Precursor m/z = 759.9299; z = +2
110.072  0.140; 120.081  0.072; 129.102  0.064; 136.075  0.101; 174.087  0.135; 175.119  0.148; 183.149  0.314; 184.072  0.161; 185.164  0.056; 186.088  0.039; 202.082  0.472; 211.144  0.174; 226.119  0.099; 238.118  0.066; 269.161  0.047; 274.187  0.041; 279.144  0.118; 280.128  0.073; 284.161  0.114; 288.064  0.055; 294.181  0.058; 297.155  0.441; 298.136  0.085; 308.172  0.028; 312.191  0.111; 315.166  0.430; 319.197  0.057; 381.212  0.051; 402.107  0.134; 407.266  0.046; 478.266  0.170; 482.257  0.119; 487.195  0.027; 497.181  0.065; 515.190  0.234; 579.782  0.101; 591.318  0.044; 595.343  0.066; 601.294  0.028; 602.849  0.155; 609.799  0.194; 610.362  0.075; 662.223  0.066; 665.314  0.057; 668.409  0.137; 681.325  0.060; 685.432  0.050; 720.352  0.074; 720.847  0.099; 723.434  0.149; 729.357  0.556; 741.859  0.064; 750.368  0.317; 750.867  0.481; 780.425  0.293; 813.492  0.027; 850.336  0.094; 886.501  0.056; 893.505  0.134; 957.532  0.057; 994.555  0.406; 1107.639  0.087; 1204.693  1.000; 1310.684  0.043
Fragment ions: 319.197 y3, 482.257 y4, 595.343 y5, 780.425 y7, 893.505 y8, 994.555 y9, 1107.639 y10, 1204.693 y11, 602.849 y11 2+, 202.082 b2, 315.166 b3, 129.102 y1-H2O, 184.072 b2-H2O, 297.155 b3-H2O, 298.136 b3-NH3, 174.087 a2, 183.149 int(IP-CO), 186.088 int(GQ), 211.144 int(IP), 294.181 int(PIT-H2O), 312.191 int(PIT), 136.075 Imm-Y
Proposed sequence: NSIPITLGQIYATK
Confidence in the match: 99%
Competing matches: none close
PTMs: none; Chemical formula: C69H115N17O21; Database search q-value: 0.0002; Order not shown by the fragments: N1-S2, G8-Q9, A12-K14

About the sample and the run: The biological source of the sample is Aedes aegypti aegypti. Conditions of this sample: material: eggshell from mature ovarian follicles; extract: 6 M guanidine hydrochloride extraction, gel band; time: 4 days after blood meal. Digestion: trypsin. Mass spectrometer used: Q Exactive Plus.